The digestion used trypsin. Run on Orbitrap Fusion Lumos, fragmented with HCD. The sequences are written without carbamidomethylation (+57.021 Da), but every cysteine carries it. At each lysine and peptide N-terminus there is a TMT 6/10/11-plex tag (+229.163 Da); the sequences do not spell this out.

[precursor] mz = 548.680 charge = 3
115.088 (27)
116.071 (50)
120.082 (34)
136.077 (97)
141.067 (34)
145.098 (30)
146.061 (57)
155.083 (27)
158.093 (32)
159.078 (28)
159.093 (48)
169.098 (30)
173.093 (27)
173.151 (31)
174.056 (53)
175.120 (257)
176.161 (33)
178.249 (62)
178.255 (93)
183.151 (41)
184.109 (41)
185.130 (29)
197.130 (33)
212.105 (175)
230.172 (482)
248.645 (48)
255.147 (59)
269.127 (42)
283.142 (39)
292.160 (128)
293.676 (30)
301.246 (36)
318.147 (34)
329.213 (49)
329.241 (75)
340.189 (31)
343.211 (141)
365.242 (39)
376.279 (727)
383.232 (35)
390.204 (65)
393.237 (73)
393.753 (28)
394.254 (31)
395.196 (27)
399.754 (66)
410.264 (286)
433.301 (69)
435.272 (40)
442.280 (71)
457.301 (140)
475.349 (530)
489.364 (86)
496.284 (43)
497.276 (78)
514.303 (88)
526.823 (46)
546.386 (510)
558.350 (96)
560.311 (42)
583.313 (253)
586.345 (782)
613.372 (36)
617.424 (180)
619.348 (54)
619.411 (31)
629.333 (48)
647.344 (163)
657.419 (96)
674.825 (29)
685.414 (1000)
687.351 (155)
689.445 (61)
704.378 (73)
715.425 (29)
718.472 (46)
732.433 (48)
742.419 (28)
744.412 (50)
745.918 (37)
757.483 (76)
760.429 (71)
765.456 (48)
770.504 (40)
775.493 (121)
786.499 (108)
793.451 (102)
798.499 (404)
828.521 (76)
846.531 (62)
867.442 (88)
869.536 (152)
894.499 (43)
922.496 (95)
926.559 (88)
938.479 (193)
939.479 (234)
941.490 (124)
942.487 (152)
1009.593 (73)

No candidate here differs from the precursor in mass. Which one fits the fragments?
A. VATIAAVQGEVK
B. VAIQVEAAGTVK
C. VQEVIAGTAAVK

C, peptide VQEVIAGTAAVK. b and y ions matched to peaks: 3 for A, 5 for B and 14 for C.

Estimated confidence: almost certain, 99%
What each peak is:
141.067	int GT-H2O
145.098	int TA-CO
155.083	int TA-H2O
159.078	int GT
173.093	int TA
185.130	int IA
230.172	intact tag
301.246	a1
329.241	b1
376.279	y1
457.301	b2
475.349	y2
546.386	y3
558.350	a3
586.345	b3
617.424	y4
657.419	a4
685.414	b4
718.472	y5
757.483	y6-H2O
770.504	a5
775.493	y6
798.499	b5
828.521	y7-H2O
846.531	y7
869.536	b6
926.559	b7
1009.593	b8-H2O